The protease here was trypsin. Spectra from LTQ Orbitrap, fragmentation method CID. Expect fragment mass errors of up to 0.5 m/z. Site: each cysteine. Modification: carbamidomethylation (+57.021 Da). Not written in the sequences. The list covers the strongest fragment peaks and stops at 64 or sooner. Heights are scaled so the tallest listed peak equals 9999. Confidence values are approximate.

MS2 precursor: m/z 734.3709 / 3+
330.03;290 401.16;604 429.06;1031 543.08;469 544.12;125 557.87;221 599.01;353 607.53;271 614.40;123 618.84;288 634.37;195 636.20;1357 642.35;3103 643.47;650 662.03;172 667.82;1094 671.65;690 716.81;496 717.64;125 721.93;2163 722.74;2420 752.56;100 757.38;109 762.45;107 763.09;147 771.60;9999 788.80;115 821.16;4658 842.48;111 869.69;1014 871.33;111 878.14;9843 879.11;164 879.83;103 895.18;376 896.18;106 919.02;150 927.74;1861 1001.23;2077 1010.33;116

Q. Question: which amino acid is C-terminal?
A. The residue is lysine (K).

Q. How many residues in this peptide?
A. A total of 20 residues.

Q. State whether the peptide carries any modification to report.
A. Yes, report oxidation on M16.

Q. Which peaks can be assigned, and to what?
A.
ion	m/z
y9^2+	557.87
y10^2+	607.53
y11^2+	636.20
y12^2+	671.65
y13^2+	721.93
y14^2+	771.60
y15^2+	821.16
y16^2+	878.14
y17^2+	927.74
y17^3+	618.84
y18^2+	1001.23
y18^3+	667.82
b14^2+	722.74
b3-18	330.03
b4-18	429.06
b6-18	642.35

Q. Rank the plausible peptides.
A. EAFVNVVTAGVDKNNM[Oxidation]FTTK
Probability correct: 0.99

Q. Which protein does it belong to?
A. Copper amine oxidase-like N-terminal domain-containing protein (CLNEO_01590, A0A136WHZ4, Anaerotignum neopropionicum), residues 659 to 678.

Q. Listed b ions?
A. b14.

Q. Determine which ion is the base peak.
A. The ion y14^2+ accounts for m/z 771.60: the last 14 residues (VTAGVDKNNMFTTK), charge 2+.

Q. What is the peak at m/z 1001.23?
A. The identity of the m/z 1001.23 peak is y18^2+: the last 18 residues (FVNVVTAGVDKNNMFTTK), charge 2+.